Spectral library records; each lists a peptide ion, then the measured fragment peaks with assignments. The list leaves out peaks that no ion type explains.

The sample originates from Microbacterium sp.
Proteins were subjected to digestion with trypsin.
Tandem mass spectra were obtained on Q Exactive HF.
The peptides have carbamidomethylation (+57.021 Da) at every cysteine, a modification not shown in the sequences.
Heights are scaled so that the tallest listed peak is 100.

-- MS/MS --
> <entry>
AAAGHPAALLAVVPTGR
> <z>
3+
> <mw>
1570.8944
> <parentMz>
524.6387
{110.072, 10%} imm. H
{115.087, 4%} a2
{129.066, 3%} int AG
{143.082, 2%} b2
{143.118, 5%} int AV-CO
{157.133, 1%} int AL-CO
{158.092, 4%} y1-NH3
{169.098, 1%} int PA
{171.113, 11%} int AV
{171.149, 6%} int VV-CO
{175.119, 13%} y1
{185.128, 3%} int AL
{199.108, 4%} int PT
{199.144, 1%} int VV
{215.625, 3%} y4^2+
{232.140, 2%} y2
{240.133, 2%} int PAA
{266.126, 1%} int AGH
{316.160, 4%} y3-NH3
{333.186, 7%} y3
{353.220, 1%} int PAAL
{380.206, 6%} a5
{408.198, 12%} b5
{412.231, 4%} y4-H2O
{413.217, 9%} y4-NH3
{430.240, 100%} y4
{505.253, 2%} b6
{529.309, 35%} y5
{537.338, 1%} int PAALLA
{576.288, 3%} b7
{619.333, 4%} a8
{628.377, 23%} y6
{647.324, 17%} b8
{699.414, 21%} y7
{732.417, 5%} a9
{760.408, 38%} b9
{812.501, 4%} y8
{873.492, 18%} b10
{916.532, 2%} a11
{944.533, 28%} b11
{1043.602, 8%} b12
Conf.: high, 99%